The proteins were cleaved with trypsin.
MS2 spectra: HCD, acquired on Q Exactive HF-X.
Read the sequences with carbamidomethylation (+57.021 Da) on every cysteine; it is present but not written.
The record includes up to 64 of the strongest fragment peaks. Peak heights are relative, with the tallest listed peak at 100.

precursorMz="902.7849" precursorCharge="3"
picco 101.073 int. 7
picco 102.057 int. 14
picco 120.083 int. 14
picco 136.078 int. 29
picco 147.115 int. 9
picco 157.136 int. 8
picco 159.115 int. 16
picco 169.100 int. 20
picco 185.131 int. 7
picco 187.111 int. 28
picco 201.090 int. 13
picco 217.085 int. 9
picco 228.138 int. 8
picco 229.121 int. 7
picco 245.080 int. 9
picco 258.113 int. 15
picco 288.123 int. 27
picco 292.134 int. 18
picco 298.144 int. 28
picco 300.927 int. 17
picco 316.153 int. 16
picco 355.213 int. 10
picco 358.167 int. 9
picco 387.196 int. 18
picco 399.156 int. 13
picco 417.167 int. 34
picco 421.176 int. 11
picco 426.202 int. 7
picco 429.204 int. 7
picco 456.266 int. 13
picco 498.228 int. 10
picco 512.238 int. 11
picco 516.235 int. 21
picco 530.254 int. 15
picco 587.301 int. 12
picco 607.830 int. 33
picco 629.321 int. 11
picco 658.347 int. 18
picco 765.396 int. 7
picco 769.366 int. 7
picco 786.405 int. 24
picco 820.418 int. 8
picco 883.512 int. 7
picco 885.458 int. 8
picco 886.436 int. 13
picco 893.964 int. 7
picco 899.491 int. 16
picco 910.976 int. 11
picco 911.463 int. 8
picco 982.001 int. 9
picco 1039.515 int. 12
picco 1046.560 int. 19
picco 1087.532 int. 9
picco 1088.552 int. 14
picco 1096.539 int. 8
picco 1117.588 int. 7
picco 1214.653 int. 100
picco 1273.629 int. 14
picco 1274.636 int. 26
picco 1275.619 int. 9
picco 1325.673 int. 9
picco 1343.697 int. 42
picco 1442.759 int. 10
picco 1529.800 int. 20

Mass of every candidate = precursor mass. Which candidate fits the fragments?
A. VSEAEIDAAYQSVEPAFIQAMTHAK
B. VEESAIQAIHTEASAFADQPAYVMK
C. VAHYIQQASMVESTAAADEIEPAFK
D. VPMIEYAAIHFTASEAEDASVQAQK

Final answer: A, VSEAEIDAAYQSVEPAFIQAMTHAK. Looking at matched b and y ions, we get 20 for A, 7 for B, 2 for C and 1 for D.

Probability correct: 99%
Interpreted peaks: imm. Q 101.07 | imm. E 102.06 | imm. F 120.08 | imm. Y 136.08 | y1 147.12 | a2 159.12 | b2-H2O 169.10 | b2 187.11 | internal EA 201.09 | internal SE 217.09 | internal ID 229.12 | internal DAA 258.11 | internal SEA 288.12 | internal YQ 292.13 | b3-H2O 298.14 | b3 316.15 | y3 355.21 | internal EID 358.17 | b4 387.20 | internal SEAE 417.17 | internal DAAY 421.18 | internal AEID 429.20 | y4 456.27 | b5-H2O 498.23 | b5 516.24 | y5 587.30 | y11^2 607.83 | b6 629.32 | y6 658.35 | y14^2 765.40 | y7-NH3 769.37 | y7 786.41 | y15-H2O^2 820.42 | b9 886.44 | y8 899.49 | y16^2 910.98 | y18^2 982.00 | y19^2 1039.52 | y9 1046.56 | y20-NH3^2 1087.53 | y10 1117.59 | y11 1214.65 | y12-H2O 1325.67 | y12 1343.70 | y13 1442.76 | y14 1529.80